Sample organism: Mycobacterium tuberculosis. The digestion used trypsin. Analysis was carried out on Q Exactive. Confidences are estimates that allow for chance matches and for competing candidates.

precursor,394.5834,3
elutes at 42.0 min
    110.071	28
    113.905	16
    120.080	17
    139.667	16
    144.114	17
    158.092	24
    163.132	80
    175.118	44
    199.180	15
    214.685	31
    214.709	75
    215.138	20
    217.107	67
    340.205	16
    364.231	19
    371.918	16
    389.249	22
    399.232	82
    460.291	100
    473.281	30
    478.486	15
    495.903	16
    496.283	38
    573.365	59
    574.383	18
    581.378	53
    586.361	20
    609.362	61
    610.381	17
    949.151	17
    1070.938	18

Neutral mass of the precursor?
1180.728 Da. Working: subtract the proton mass 1.00728 from the m/z, then multiply by 3.

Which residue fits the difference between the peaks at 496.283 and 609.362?
Delta = 113.079; match: leucine or isoleucine (L/I) (residue mass 113.084).

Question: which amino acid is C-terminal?
Arginine (R).

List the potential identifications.
RIEPLLATLR, very high, 99%

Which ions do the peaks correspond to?
175.118 y1 +R | 389.249 y3 +TL | 460.291 y4 +A | 573.365 y5 +L | 399.232 b3 +RIE | 496.283 b4 +P | 609.362 b5 +L | 158.092 y1-17 | 215.138 int(TL)

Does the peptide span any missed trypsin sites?
Yes, 1; the enzyme did not cut after R1.

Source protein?
Uncharacterized oxidoreductase Rv2298 (Rv2298, P9WQA7), residues 232 to 241.

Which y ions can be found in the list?
y1, y3, y4 and y5.